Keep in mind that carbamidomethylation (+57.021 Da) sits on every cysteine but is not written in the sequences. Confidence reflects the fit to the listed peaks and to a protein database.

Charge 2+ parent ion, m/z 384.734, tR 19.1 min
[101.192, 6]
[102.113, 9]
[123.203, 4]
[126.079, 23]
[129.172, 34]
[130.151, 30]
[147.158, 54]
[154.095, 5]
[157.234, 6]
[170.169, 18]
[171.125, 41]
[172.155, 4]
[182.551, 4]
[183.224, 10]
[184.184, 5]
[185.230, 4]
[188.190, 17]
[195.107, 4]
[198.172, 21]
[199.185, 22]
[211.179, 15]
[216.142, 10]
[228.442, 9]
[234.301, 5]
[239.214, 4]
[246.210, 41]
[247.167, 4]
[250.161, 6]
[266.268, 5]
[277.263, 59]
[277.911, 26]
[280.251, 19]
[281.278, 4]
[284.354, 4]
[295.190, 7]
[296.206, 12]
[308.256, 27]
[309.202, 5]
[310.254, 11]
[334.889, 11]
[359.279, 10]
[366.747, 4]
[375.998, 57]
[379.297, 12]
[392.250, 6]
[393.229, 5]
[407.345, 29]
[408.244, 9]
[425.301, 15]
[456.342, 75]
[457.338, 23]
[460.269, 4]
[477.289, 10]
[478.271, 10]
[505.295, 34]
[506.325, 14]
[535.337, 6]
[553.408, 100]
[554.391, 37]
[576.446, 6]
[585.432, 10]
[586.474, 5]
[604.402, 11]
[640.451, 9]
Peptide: QSPPIVK (low, 60%)
Interpreted peaks: -

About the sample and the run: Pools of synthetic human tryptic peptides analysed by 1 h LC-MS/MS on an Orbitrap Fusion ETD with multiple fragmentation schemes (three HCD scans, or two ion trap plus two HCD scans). The sample: run type: standard. Peptide fragmentation: HCD. These are synthetic peptides, not a digest.